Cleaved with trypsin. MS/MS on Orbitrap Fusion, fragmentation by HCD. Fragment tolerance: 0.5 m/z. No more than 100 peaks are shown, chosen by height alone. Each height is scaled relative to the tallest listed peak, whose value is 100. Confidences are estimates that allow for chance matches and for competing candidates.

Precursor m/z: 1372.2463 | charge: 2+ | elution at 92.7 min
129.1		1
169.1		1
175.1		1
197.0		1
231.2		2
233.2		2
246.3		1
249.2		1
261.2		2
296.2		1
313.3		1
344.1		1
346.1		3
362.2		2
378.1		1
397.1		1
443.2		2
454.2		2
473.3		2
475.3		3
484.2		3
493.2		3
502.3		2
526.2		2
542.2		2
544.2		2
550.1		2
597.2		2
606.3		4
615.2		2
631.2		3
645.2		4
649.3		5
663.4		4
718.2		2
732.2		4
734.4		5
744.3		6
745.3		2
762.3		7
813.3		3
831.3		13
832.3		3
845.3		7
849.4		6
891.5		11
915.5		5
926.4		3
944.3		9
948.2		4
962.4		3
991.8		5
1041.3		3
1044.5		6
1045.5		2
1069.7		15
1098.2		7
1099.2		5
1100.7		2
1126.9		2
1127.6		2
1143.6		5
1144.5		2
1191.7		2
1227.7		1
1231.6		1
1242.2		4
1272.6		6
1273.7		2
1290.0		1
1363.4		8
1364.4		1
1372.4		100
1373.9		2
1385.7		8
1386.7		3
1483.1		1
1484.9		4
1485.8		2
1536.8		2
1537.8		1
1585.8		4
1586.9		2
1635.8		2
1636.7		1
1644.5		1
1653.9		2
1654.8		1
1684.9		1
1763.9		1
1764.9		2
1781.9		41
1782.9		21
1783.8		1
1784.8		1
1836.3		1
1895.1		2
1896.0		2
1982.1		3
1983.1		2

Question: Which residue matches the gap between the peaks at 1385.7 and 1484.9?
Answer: For a gap of 99.2, the match is valine (V), with residue mass 99.1.

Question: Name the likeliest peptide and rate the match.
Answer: IFTEDGVSIPVTVIEVEANRVTQVK
Assignment confidence: very strong, 99%

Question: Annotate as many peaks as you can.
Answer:
- y1-H2O, 129.1
- a2, 233.2
- y2, 246.3
- b2, 261.2
- b3-H2O, 344.1
- b3, 362.2
- b4-H2O, 473.3
- y4, 475.3
- b5, 606.3
- b6-H2O, 645.2
- b6, 663.4
- b7-H2O, 744.3
- b7, 762.3
- b8-H2O, 831.3
- b8, 849.4
- y16²⁺, 891.5
- y8, 915.5
- b9-H2O, 944.3
- y17²⁺, 948.2
- b9, 962.4
- y18²⁺, 991.8
- y19²⁺, 1041.3
- y9, 1044.5
- y9+i, 1045.5
- y20²⁺, 1069.7
- y10, 1143.6
- y10+i, 1144.5
- y22²⁺, 1191.7
- y23²⁺, 1242.2
- y11, 1272.6
- y11+i, 1273.7
- p-H2O²⁺, 1363.4
- y12, 1385.7
- y12+i, 1386.7
- y13, 1484.9
- y13+i, 1485.8
- y14, 1585.8
- y14+i, 1586.9
- y15, 1684.9
- y16-H2O, 1763.9
- y16-NH3, 1764.9
- y16, 1781.9
- y16+i, 1782.9
- y17, 1895.1
- y17+i, 1896.0
- y18, 1982.1
- y18+i, 1983.1

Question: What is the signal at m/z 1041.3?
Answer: m/z 1041.3 is labelled y19²⁺, which refers to the last 19 residues (VSIPVTVIEVEANRVTQVK), charge 2+.

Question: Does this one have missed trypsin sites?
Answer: 1, on the C-terminal side of R20.